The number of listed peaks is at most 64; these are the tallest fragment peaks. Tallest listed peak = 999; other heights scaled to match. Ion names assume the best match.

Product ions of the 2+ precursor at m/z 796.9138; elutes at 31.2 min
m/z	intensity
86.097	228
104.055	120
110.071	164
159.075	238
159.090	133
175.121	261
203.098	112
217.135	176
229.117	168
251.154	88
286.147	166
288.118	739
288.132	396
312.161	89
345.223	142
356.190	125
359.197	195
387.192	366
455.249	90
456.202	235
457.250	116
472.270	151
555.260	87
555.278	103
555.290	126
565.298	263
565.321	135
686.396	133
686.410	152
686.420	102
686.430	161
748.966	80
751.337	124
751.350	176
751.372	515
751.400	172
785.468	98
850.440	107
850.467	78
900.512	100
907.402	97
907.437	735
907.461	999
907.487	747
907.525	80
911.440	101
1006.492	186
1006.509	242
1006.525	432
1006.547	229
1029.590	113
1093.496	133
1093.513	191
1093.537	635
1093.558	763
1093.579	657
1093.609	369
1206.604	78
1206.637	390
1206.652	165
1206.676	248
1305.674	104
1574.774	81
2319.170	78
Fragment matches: L/I immonium 86.097 | b2 159.075 | y1 175.121 | b3 288.118 | y3 345.223 | b4 387.192 | y5 565.298 | y7 751.372 | y8 850.440 | y9 907.461 | y10 1006.525 | y11 1093.558 | y12 1206.652
Assignment: TGEVLSVGVGEGYLGR, firm
Modified residues: none; Formula: C69H113N19O24; Calculated mass: 1591.8206 Da; Mass error: -4.7 ppm; Bonds covered: 11 of 15; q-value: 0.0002; Protein match: ATP synthase subunit alpha (atpA, A0ABN8UT89); Residues: 95-110; Order not shown by the fragments: T1-G2, G10-E11, G12-Y13, L14-G15

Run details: This one is from Streptomyces globisporus. Conditions of this sample: material: mycelium; setting: rhizosphere isolate of wild medicinal plants; medium: ISP-4 broth; time: 3 days growth; extract: intracellular proteins, tryptic digest. Digest: trypsin. MS/MS acquired on TripleTOF 5600.